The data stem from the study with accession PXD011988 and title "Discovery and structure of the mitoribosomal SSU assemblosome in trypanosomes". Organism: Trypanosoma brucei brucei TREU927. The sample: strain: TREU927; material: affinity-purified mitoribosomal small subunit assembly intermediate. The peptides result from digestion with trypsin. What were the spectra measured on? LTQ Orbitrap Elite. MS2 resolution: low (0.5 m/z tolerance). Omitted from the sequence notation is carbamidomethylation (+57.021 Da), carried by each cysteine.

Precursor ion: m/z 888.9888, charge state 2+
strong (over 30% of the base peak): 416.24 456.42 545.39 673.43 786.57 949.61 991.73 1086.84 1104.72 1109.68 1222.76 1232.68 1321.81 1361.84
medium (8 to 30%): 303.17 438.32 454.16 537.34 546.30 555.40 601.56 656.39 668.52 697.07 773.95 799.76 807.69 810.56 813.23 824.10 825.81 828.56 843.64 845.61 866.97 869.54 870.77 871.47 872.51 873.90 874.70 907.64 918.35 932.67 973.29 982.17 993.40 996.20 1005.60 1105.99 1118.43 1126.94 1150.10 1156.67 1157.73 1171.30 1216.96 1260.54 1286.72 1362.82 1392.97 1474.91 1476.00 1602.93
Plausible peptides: {"VITAAVLCYLQELQR": "very strong, 99%"}
Elemental formula: C79H133N21O23S; Monoisotopic mass: 1775.9604 Da; Precursor mass error: +1.5 ppm; Backbone bonds with an ion: 11 of 14; Source protein: Uncharacterized protein (Tb10.70.7650, Q38CI0); Precursor neutral mass: 1775.963 Da; Residues the ladder does not order: V1-A4
Peak identities: 303.17 is y2; 416.24 is y3; 545.39 is y4; 673.43 is y5; 786.57 is y6; 949.61 is y7; 1109.68 is y8; 1222.76 is y9; 1321.81 is y10; 1392.97 is y11; 697.07 is y11²⁺; 456.42 is b5; 668.52 is b7; 828.56 is b8; 991.73 is b9; 1104.72 is b10; 1232.68 is b11; 1361.84 is b12; 1474.91 is b13; 1602.93 is b14; 656.39 is y5-NH3; 438.32 is b5-H2O; 810.56 is b8-H2O; 555.40 is b6 or y8²⁺; 546.30 is y4 13C; 1362.82 is b12 13C; 1476.00 is b13 13C